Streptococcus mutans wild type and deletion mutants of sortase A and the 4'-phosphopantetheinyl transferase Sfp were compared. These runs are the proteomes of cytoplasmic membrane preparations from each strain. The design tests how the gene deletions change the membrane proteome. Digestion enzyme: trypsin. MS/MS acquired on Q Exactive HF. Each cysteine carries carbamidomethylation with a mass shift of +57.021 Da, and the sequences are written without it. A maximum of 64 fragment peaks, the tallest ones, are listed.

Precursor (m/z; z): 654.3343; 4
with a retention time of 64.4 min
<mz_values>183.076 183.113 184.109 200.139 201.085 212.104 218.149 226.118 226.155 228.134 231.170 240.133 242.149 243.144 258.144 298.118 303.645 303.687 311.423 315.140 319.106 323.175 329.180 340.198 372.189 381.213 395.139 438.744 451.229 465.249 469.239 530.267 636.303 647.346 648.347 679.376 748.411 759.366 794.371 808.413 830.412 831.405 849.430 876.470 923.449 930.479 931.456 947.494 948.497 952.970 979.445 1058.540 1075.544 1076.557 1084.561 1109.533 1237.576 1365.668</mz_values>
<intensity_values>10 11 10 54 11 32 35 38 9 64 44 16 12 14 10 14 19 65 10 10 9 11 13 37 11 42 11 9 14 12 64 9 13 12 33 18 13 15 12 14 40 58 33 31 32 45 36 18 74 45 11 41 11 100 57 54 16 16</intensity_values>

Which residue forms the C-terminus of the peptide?
Lysine, i.e. K.

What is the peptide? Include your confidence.
AGLPNKEPQWQKQWDEANIYAK
Match probability: 99%

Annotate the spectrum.
200.139 [y2-H2O], 218.149 [y2], 242.149 [b3], 340.198 [y6²⁺], 372.189 [internal NKE], 381.213 [y3], 469.239 [internal PNKE], 679.376 [y6], 759.366 [y18³⁺], 808.413 [y7], 831.405 [y13-H2O²⁺], 923.449 [y8], 952.970 [y15²⁺], 1109.533 [y9], 1237.576 [y10], 1365.668 [y11]

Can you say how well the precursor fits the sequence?
The mass error is +4.0 ppm, as the calculated m/z is 654.3317.